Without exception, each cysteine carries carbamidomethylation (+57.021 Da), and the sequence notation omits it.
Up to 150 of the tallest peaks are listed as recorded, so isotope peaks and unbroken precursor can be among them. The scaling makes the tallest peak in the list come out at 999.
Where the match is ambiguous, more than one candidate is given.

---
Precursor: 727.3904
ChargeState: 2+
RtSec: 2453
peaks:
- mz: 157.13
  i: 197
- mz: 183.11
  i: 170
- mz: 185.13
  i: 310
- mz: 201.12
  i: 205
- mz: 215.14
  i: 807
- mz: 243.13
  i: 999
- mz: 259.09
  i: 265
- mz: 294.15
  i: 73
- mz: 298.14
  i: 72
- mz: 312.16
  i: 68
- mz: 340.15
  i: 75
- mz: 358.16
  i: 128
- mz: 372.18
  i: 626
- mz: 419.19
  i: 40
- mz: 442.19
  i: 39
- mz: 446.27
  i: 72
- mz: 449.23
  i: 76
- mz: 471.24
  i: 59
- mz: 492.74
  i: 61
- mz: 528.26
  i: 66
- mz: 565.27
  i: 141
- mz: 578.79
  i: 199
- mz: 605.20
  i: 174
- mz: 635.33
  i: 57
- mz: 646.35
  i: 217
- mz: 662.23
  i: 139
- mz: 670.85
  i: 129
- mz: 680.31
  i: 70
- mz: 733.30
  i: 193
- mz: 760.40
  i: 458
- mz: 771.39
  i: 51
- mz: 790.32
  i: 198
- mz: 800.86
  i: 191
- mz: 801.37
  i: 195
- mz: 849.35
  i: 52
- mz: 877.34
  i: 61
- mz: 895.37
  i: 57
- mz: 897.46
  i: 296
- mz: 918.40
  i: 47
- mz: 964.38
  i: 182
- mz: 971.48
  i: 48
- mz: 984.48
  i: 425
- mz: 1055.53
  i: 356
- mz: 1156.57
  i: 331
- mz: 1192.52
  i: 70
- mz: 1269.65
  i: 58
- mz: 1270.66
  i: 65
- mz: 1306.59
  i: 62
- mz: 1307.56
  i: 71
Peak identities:
ion	m/z
y4	446.27
y6	646.35
y7	760.40
y8	897.46
y8 2+	449.23
y9	984.48
y9 2+	492.74
y10	1055.53
y10 2+	528.26
y11	1156.57
y11 2+	578.79
y12	1269.65
y12 2+	635.33
y13 2+	670.85
b2	185.13
a2	157.13
y12 M+1	1270.66
Plausible peptides: {"IALTASHNAELTGR": "secure, 99%"}
Chemical formula: C61H104N20O21 | Precursor error: -1.5 ppm | Bond coverage: 9 of 13 | Protein's organism: Salmo salar | Precursor neutral mass: 1452.766 Da

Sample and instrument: The sample under study is from Salmo salar. Atlantic salmon were fed a fishmeal control diet or diets with soybean meal and/or Candida utilis yeast to study distal intestine responses and plasma proteome changes. Plasma from four fish per diet (fishmeal, soybean meal, soybean meal plus 200 g/kg C. utilis, fishmeal plus 200 g/kg C. utilis) was sampled after 30 days of feeding and analysed by label-free proteomics. Sample conditions: material: blood plasma. Proteolytic enzyme: trypsin. The experiment used Q Exactive as its mass spectrometer.